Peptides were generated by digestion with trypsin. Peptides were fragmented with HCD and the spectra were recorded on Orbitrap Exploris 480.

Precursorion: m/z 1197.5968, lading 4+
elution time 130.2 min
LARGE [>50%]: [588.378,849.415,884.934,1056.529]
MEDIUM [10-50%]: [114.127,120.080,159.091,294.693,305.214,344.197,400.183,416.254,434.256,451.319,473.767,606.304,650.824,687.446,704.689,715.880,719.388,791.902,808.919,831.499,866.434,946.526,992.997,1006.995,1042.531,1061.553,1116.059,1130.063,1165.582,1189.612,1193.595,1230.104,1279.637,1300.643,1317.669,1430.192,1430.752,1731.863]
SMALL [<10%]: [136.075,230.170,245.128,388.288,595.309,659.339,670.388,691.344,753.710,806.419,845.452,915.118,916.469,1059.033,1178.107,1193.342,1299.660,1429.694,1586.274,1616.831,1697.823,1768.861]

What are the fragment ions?
y1	451.319
y2	588.378
y2++	294.693
y3	687.446
y5	831.499
y5++	416.254
y6	946.526
y6++	473.767
y7	1061.553
y8	1189.612
y8++	595.309
y9	1317.669
y9++	659.339
y10	1430.752
y10++	715.880
y11	1616.831
y11++	808.919
y12	1731.863
y12++	866.434
b1	434.256
b3	606.304
b4	719.388
b5	806.419
b7++	670.388
b8++	791.902
b9	1697.823
b9++	849.415
b10	1768.861
b10++	884.934
b12++	1006.995
b13++	1056.529
b14++	1130.063
b15++	1165.582
b16++	1230.104
b17++	1279.637
b20++	1429.694
b23++	1586.274
y9-H2O	1299.660
y9-NH3	1300.643
y9-NH3++	650.824
precursor-NH3++++	1193.342
internal PF	245.128
internal PFV	344.197
internal VNAD	400.183
internal PFVFAE	691.344
imm(F)	120.080
imm(Y)	136.075
imm(W)	159.091
tag ion	305.214
precursor-NH3++++ isotope	1193.595
b20++ isotope	1430.192

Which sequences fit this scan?
1) [+304.2071]-EGDLSTK[+304.2071]Y[+79.9663]DAPFVFAEVNADVVDWIQQDDGSVHK[+304.2071] (confidence 0.99)